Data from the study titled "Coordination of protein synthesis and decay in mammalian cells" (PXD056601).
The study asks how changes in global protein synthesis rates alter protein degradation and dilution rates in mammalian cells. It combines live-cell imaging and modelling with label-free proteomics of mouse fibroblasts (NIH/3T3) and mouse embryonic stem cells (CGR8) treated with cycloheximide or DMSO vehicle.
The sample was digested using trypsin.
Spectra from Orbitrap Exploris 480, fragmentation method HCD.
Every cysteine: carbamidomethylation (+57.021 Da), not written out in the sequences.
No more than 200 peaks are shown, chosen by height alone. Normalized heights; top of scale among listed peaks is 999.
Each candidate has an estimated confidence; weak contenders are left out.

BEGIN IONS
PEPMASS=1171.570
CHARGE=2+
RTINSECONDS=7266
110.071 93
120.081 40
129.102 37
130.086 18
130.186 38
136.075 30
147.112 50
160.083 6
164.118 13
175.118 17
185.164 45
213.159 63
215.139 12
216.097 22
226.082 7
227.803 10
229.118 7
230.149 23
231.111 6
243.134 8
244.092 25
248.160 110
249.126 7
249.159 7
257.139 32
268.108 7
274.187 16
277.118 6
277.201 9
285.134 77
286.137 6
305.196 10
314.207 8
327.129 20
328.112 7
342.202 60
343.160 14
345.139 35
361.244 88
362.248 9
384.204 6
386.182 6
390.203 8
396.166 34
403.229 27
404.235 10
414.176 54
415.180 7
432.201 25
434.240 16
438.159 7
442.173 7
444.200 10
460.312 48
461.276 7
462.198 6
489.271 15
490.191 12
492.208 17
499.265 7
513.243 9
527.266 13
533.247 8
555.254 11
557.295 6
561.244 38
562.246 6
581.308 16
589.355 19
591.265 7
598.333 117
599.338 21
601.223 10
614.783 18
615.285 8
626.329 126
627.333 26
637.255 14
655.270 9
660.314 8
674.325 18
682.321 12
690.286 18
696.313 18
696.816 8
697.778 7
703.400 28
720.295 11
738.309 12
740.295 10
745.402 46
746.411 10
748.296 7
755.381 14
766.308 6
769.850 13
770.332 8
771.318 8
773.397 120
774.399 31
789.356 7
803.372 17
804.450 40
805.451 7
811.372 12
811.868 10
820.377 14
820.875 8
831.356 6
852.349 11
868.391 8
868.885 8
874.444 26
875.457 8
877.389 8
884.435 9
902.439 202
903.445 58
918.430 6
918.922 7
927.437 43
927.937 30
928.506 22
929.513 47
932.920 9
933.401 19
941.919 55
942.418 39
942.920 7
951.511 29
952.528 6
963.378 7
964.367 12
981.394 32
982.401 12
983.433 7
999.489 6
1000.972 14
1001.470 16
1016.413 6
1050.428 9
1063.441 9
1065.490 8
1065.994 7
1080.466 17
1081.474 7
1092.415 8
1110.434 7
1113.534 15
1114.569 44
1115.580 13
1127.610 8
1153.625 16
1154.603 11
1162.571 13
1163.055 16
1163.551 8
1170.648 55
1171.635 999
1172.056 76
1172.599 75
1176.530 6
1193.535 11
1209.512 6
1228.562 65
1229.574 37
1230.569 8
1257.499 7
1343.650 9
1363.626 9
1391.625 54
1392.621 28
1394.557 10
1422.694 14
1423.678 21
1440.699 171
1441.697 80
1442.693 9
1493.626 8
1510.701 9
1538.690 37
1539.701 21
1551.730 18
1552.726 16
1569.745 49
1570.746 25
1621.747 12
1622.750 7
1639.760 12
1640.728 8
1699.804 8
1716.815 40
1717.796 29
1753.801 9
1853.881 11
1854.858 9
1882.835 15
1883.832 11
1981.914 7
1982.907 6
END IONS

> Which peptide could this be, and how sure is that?
VLEFHFEPNDYFTNEVLTK, almost certain

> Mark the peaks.
Imm-H at 110.071 | Imm-F at 120.081 | y1-H2O at 129.102 | y1-NH3 at 130.086 | Imm-Y at 136.075 | y1 at 147.112 | a2 at 185.164 | b2 at 213.159 | internal LT at 215.139 | internal TN at 216.097 | internal NE-H2O at 226.082 | internal EV at 229.118 | y2-H2O at 230.149 | internal LE at 243.134 | internal NE at 244.092 | y2 at 248.160 | internal FH-CO at 257.139 | internal EF at 277.118 | internal FH at 285.134 | internal FH M+1 at 286.137 | a3 at 314.207 | internal PND at 327.129 | b3 at 342.202 | internal NEV at 343.160 | internal TNE at 345.139 | y3 at 361.244 | y3 M+1 at 362.248 | internal LEF at 390.203 | internal EFH-H2O at 396.166 | internal EFH at 414.176 | internal EFH M+1 at 415.180 | internal FHF at 432.201 | y4 at 460.312 | a4 at 461.276 | b4 at 489.271 | internal PNDY at 490.191 | internal FTNE at 492.208 | internal EFHF at 561.244 | internal EFHF M+1 at 562.246 | y5 at 589.355 | a5 at 598.333 | a5 M+1 at 599.338 | b10++ at 614.783 | b10++ M+1 at 615.285 | b5 at 626.329 | b5 M+1 at 627.333 | b11++ at 696.313 | b11++ M+1 at 696.816 | y6 at 703.400 | internal PNDYFT at 738.309 | a6 at 745.402 | a6 M+1 at 746.411 | b6-H2O at 755.381 | b12++ at 769.850 | b6 at 773.397 | b6 M+1 at 774.399 | y7 at 804.450 | y7 M+1 at 805.451 | b13-H2O++ at 811.372 | b13-H2O++ M+1 at 811.868 | b13++ at 820.377 | b13++ M+1 at 820.875 | b14-H2O++ at 868.391 | b14-H2O++ M+1 at 868.885 | a7 at 874.444 | b14++ at 877.389 | b7-H2O at 884.435 | b7 at 902.439 | b7 M+1 at 903.445 | y15-H2O++ at 918.430 | y15++ at 927.437 | y15++ M+1 at 927.937 | b15-H2O++ at 932.920 | b15-NH3++ at 933.401 | b15++ at 941.919 | b15++ M+1 at 942.418 | b15++ M+2 at 942.920 | y8 at 951.511 | b8 at 999.489 | y16++ at 1000.972 | y16++ M+1 at 1001.470 | y17++ at 1065.490 | y17++ M+1 at 1065.994 | b9 at 1113.534 | y9 at 1114.569 | y9 M+1 at 1115.580 | parent-H2O++ at 1162.571 | parent-NH3++ at 1163.055 | parent-NH3++ M+1 at 1163.551 | b10 at 1228.562 | b10 M+1 at 1229.574 | b10 M+2 at 1230.569 | y11 at 1343.650 | a11 at 1363.626 | b11 at 1391.625 | b11 M+1 at 1392.621 | y12-H2O at 1422.694 | y12-NH3 at 1423.678 | y12 at 1440.699 | y12 M+1 at 1441.697 | y12 M+2 at 1442.693 | a12 at 1510.701 | b12 at 1538.690 | b12 M+1 at 1539.701 | y13-H2O at 1551.730 | y13-H2O M+1 at 1552.726 | y13 at 1569.745 | y13 M+1 at 1570.746 | y14 at 1716.815 | y15 at 1853.881 | b15 at 1882.835 | b15 M+1 at 1883.832

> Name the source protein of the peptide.
Nucleosome assembly protein 1-like 1 (Nap1l1, P28656), residues 213 to 231.

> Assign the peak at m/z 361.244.
It is y3 at m/z 361.244: the last 3 residues (LTK), charge 1+.

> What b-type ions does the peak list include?
b2, b3, b4, b5, b6, b7, b8, b9, b10, b11, b12, b13, b14 and b15.